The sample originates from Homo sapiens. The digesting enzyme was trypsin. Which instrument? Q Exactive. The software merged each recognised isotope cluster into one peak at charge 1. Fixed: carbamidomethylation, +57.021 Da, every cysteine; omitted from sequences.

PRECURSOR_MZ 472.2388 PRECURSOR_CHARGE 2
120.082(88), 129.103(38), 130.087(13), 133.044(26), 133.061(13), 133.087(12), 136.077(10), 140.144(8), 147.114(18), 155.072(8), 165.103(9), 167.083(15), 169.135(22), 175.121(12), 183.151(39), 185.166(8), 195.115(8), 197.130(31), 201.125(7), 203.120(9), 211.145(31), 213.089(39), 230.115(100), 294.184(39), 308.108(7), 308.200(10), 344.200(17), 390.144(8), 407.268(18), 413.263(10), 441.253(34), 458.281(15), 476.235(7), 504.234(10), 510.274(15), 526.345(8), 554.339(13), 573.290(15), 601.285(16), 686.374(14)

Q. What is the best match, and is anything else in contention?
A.
1. LPPVFCPN, 99%

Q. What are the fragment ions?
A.
120.082	imm F
133.044	imm C(cam)
133.061	y1
169.135	internal PV-CO
183.151	a2
195.115	internal PP
197.130	internal PV
211.145	b2
213.089	y2-NH3
230.115	y2
294.184	internal PPV
308.108	internal FC
308.200	b3
344.200	internal PVF
390.144	y3
407.268	b4
441.253	internal PPVF
504.234	internal PVFC
526.345	a5
554.339	b5
601.285	internal PPVFC